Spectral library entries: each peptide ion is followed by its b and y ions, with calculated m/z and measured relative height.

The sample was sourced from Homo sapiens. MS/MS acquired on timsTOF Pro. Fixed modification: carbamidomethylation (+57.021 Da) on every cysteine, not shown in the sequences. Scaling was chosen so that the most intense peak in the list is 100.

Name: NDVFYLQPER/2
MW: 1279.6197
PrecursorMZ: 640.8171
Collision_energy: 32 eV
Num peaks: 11
230.077 38 b2
329.146 68 b3
401.214 76 y3
476.214 45 b4
529.273 91 y4
639.277 18 b5
642.357 84 y5
805.420 100 y6
880.420 15 b7
952.489 62 y7
1051.557 73 y8

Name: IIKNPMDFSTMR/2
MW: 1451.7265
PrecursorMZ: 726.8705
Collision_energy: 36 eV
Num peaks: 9
469.313 54 b4
494.239 55 y4
566.366 44 b5
641.308 79 y5
756.334 54 y6
887.375 41 y7
984.428 100 y8
1098.471 80 y9
1226.566 9 y10

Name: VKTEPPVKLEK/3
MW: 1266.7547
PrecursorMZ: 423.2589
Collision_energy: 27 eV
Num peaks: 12
276.155 50 y2
357.231 39 y6++
389.239 22 y3
405.758 70 y7++
458.261 64 b4
517.334 6 y4
555.314 38 b5
616.403 52 y5
652.366 68 b6
713.456 33 y6
810.508 100 y7
939.551 32 y8

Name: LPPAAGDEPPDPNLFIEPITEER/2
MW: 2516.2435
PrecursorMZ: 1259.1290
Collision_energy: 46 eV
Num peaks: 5
744.389 81 y6
751.362 84 b8
873.431 83 y7
1060.495 100 b11
1133.584 95 y9

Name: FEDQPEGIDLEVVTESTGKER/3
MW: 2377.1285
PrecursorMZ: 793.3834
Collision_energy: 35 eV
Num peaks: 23
277.118 23 b2
392.145 52 b3
432.257 45 y3
454.228 26 y8++
520.204 43 b4
617.257 19 b5
674.359 48 y12++
677.358 30 y6
731.873 38 y13++
806.400 15 y7
816.926 45 y15++
881.447 54 y16++
907.448 41 y8
916.405 18 b8
929.973 100 y17++
994.003 42 y18++
1006.516 34 y9
1031.432 40 b9
1051.516 33 y19++
1105.585 27 y10
1116.037 33 y20++
1234.627 40 y11
1347.711 30 y12